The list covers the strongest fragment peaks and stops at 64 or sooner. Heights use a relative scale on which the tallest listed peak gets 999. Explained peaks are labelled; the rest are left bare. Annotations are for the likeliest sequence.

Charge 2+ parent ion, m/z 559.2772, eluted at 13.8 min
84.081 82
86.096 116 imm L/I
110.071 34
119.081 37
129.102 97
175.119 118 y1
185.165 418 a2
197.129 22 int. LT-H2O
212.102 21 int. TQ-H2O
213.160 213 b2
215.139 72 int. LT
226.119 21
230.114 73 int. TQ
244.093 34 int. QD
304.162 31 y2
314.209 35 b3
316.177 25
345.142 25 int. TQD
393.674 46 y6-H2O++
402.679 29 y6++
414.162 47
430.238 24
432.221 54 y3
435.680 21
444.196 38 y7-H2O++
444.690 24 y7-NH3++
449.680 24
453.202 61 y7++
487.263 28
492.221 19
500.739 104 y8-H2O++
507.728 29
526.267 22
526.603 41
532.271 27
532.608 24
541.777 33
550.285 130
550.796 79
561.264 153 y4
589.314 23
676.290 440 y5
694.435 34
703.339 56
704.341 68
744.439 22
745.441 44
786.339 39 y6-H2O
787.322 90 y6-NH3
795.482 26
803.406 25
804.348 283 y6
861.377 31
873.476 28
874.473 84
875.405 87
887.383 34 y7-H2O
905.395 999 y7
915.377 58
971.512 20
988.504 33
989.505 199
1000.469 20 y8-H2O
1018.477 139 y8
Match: VLTQDEQER
Estimated probability: 99%
Alternative assignments: none in contention
Formula: C45H76N14O19; Precursor mass error: -1.1 ppm; Share of listed intensity explained: 69%; Bonds covered: 8 of 8; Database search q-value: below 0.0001; Order not fixed by the main ion series: none

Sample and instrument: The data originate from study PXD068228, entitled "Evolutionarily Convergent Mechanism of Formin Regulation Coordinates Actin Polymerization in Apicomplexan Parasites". Sample from Toxoplasma gondii ME49. Experimental condition: strain: ME49; extract: in-gel tryptic digest. The proteins underwent trypsin digestion. Note that the instrument was Orbitrap Eclipse.